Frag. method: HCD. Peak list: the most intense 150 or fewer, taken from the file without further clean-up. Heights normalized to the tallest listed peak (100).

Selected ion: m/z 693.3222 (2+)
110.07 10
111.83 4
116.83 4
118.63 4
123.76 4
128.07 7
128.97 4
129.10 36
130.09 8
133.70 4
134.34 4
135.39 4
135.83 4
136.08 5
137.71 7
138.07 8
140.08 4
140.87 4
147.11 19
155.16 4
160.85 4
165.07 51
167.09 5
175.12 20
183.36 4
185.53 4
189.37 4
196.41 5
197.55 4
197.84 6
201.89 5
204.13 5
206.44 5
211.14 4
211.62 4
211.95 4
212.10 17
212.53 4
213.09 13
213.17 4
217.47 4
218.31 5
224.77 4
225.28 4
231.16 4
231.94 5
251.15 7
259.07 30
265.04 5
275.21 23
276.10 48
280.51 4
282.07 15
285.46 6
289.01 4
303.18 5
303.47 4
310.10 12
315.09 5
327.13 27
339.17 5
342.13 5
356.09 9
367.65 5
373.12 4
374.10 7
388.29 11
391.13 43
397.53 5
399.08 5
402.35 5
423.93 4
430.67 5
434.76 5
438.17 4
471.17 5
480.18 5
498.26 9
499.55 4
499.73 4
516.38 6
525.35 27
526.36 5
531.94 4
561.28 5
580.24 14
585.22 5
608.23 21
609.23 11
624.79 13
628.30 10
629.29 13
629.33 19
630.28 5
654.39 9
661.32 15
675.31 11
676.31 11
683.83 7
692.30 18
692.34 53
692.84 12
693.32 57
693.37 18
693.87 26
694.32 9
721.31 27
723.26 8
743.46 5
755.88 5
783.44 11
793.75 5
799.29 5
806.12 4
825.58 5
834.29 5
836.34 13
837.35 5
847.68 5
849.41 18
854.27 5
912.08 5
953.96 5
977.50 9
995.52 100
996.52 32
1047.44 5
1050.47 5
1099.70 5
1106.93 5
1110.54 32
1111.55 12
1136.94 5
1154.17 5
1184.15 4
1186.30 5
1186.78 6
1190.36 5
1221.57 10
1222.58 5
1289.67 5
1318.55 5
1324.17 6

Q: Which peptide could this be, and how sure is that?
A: M[Oxidation]QDPDEEHLKK (99%)

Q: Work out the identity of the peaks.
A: 110.07 (imm. H) | 129.10 (y1-H2O) | 130.09 (y1-NH3) | 147.11 (y1) | 212.10 (b2-CH4SO) | 259.07 (b2-NH3) | 275.21 (y2) | 276.10 (b2) | 327.13 (b3-CH4SO) | 342.13 (PDE internal) | 373.12 (b3-H2O) | 374.10 (b3-NH3) | 388.29 (y3) | 391.13 (b3) | 471.17 (PDEE internal) | 498.26 (y8++) | 525.35 (y4) | 526.36 (y4 iso1) | 608.23 (PDEEH internal) | 609.23 (PDEEH internal iso1) | 654.39 (y5) | 661.32 (p-CH4SO++) | 693.32 (p++) | 721.31 (PDEEHL internal) | 783.44 (y6) | 977.50 (y8-H2O) | 995.52 (y8) | 996.52 (y8 iso1) | 1047.44 (b9-CH4SO) | 1110.54 (y9) | 1111.55 (y9 iso1) | 1221.57 (y10-NH3) | 1222.58 (y10-NH3 iso1)

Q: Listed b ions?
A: b2 and b3.

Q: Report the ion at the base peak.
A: You are looking at y8 at m/z 995.52, which corresponds to the last 8 residues (PDEEHLKK), charge 1+.

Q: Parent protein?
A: PDZ and LIM domain protein 7 (PDLIM7, Q9NR12), residues 179 to 189.

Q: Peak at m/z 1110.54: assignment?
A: The peak at m/z 1110.54 is y9: the last 9 residues (DPDEEHLKK), charge 1+.